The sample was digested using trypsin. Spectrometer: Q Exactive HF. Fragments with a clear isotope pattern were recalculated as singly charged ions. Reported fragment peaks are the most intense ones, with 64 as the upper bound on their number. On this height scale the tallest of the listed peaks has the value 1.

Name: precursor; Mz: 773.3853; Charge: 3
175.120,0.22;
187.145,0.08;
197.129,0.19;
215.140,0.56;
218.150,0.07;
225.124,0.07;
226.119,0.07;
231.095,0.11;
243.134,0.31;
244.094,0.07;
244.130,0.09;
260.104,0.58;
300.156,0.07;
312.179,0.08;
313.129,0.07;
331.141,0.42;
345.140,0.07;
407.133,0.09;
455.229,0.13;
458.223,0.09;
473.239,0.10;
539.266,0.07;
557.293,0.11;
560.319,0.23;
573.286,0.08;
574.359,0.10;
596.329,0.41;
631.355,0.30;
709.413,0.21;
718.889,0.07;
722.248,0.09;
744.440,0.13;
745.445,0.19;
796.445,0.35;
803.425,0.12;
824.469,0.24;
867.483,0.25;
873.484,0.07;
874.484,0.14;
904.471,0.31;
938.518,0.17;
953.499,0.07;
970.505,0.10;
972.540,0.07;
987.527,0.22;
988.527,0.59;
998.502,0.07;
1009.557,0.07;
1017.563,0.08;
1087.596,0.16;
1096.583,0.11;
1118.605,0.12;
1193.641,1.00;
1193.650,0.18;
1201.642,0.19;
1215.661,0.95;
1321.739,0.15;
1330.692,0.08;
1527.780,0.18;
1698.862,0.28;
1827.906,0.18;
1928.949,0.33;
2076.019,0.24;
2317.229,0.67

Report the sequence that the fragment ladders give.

For the precursor at m/z 773.3853 in charge state 3+, the neutral mass is 2317.134 Da.

Starting from water plus a proton (19.018), the y series reads from the C-terminus:
y1 175.120: +156.102 = R
y2 312.179: +137.059 = H
y 596.329: +284.150 = a gap that could be Q + R
y 709.413: +113.084 = L/I
y 796.445: +87.032 = S
y 867.483: +71.038 = A
y 938.518: +71.035 = A
y 1009.557: +71.039 = A
y 1096.583: +87.026 = S
y 1193.641: +97.058 = P
y 1321.739: +128.098 = K
y 1698.862: +377.123 = a stretch of undetermined residues
y 1827.906: +129.044 = E
y 1928.949: +101.043 = T
y 2076.019: +147.070 = F
Last y -> MH+ (whole peptide): 242.12 = a gap that could be E + L/I, or K + N

Together the steps give {242.12}FTE{377.123}KPSAAASL{284.150}HR, with each open stretch written as its mass. Mass does not tell L from I, so L stands for either.

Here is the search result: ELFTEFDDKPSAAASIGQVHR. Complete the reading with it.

EL accounts for the 242.12 gap (calc. 242.127).
FDD accounts for the 377.123 gap (calc. 377.122).
GQV accounts for the 284.150 gap (calc. 284.148).
Calculated mass 2317.134 Da; observed 2317.134 Da.

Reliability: near certain, 99%
Ion assignments:
mz,ion
175.120,y1
215.140,a2
225.124,b2-H2O
243.134,b2
312.179,y2
473.239,b4-H2O
596.329,y5
709.413,y6
718.889,y14²⁺
796.445,y7
867.483,y8
938.518,y9
1009.557,y10
1096.583,y11
1193.641,y12
1321.739,y13
1698.862,y16
1827.906,y17
1928.949,y18
2076.019,y19